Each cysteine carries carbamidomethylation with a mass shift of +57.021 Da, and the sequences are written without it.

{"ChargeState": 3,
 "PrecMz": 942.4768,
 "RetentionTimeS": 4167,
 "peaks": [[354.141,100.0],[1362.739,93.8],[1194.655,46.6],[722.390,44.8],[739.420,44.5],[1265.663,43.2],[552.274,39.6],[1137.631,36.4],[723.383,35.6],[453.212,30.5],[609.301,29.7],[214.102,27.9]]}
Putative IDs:
#1 TDHVVGLPEAGGGSGEPAGPTSLGVHASLR: 90%
Mods: none; Cleavages seen: 9 of 29; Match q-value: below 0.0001; Order taken from the database: T1-H3, P8-E16, P17-A18, P20-L23, G24-R30
Explained peaks: 354.141 is b3, 1362.739 is y14, 1194.655 is y12, 722.390 is b7, 739.420 is y7, 552.274 is b5, 1137.631 is y11, 453.212 is b4, 609.301 is b6

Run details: Origin (species): Microbacterium sp. LEw-1055. Conditions of this sample: strain: Viu22. The proteins had been digested by trypsin. The mass spectrometer was Q Exactive HF.